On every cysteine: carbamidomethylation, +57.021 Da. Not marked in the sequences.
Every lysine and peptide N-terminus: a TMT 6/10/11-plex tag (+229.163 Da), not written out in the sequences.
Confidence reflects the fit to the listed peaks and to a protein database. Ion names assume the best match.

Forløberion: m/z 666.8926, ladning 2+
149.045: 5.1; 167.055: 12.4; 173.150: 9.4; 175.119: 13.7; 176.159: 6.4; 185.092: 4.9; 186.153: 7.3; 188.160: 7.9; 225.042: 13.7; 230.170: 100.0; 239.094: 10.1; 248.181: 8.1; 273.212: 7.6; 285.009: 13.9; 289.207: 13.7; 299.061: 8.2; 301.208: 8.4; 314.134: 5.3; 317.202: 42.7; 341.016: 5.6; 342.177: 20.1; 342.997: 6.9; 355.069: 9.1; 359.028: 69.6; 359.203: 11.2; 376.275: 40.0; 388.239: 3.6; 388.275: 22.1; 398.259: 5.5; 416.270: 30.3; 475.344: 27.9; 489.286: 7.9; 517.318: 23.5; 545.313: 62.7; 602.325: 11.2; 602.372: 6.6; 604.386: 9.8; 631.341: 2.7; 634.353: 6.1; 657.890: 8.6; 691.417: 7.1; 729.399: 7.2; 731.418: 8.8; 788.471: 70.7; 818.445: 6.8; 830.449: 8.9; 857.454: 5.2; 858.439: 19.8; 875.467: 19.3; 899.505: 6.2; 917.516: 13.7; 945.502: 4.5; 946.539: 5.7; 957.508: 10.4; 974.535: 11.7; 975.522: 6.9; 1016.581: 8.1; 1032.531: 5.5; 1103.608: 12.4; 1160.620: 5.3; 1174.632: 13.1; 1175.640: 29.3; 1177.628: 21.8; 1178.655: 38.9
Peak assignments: y1 = 376.28 | y2 = 475.34 | y3 = 604.39 | y4 = 691.42 | y5 = 788.47 | y6 = 917.52 | y7 = 1016.58 | b1 = 317.20 | b2 = 416.27 | b3 = 545.31 | b5 = 729.40 | b6 = 858.44 | b7 = 957.51 | y6-H2O = 899.51 | b2-H2O = 398.26 | a1 = 289.21 | a2 = 388.28 | a3 = 517.32 | a6 = 830.45 | prec-H2O^2+ = 657.89 | PS internal = 185.09 | EPS internal = 314.13 | intact tag = 230.17
Rank 1: SVEPSEVK
Match confidence: 99%
Modified residues: only the fixed ones
Formula: C53[13C]8H103N11[15N]2O19
Share of listed intensity explained: 53%
Backbone bonds with an ion: 7 of 7
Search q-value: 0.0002
Probably co-isolated: ASTLESGVPSR (2+), giving y1 = 175.12 | y3 = 359.20 | b2 = 388.24 | b3 = 489.29 | y6 = 602.33 | b4 = 602.37 | b5 = 731.42 | b6 = 818.45 | b7 = 875.47 | y9 = 945.50 | b8 = 974.54 | y10 = 1032.53

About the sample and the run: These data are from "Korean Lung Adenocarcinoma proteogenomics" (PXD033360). Material from Homo sapiens was analysed. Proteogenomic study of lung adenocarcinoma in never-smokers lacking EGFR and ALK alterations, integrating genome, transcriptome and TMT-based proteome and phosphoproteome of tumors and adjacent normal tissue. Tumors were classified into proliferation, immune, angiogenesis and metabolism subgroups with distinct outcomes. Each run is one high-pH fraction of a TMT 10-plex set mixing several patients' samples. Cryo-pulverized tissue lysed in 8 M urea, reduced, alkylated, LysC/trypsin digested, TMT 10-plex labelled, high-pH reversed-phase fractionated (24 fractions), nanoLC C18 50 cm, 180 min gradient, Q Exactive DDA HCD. The sample: material: lung tissue; clinical group: never-smoker lung adenocarcinoma without EGFR or ALK alteration; extract: tryptic peptides, high-pH reversed-phase fraction, global proteome; fraction: 4. The protein sample was treated with trypsin for digestion. Mass spectrometer: Q Exactive. Fragmentation method: HCD.